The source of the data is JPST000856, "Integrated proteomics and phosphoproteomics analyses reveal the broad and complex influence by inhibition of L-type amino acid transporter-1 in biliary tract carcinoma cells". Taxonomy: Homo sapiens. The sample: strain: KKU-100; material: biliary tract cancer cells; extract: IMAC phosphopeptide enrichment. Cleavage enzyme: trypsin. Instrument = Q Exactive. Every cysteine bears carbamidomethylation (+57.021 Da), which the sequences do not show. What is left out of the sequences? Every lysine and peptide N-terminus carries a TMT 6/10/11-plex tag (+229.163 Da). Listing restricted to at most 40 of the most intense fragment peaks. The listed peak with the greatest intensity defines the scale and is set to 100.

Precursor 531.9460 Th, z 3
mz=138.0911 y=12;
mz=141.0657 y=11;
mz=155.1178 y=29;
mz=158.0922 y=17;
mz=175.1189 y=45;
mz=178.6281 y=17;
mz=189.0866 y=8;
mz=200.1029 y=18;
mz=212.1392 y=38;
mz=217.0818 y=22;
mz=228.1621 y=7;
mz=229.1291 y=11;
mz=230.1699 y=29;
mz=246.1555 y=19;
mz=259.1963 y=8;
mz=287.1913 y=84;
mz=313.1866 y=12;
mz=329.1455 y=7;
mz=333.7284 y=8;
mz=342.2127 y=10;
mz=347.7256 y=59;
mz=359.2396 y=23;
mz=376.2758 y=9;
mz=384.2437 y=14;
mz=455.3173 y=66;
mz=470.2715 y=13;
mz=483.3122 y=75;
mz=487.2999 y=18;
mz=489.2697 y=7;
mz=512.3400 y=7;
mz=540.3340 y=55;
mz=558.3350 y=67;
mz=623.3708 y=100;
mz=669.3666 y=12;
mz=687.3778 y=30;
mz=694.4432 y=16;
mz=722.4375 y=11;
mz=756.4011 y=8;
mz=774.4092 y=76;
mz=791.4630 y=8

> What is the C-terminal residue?
Arginine, R.

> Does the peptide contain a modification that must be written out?
Yes, it carries phosphorylation on T5.

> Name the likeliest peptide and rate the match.
GPVGT[+79.9663]VSEAQLAR
Confidence: very high

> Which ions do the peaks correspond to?
158.09 is y1-NH3; 175.12 is y1; 189.09 is int(SE-CO); 200.10 is int(AQ); 217.08 is int(SE); 229.13 is y2-NH3; 230.17 is whole tag; 246.16 is y2; 259.20 is a1; 287.19 is b1; 313.19 is int(AQL); 329.15 is int(EAQ); 342.21 is y3-NH3; 359.24 is y3; 384.24 is b2; 455.32 is a3; 470.27 is y4-NH3; 483.31 is b3; 487.30 is y4; 512.34 is a4; 540.33 is b4; 558.34 is y5; 623.37 is b5-H3PO4; 669.37 is y6-H2O; 687.38 is y6; 722.44 is b6-H3PO4; 756.40 is y7-H2O; 774.41 is y7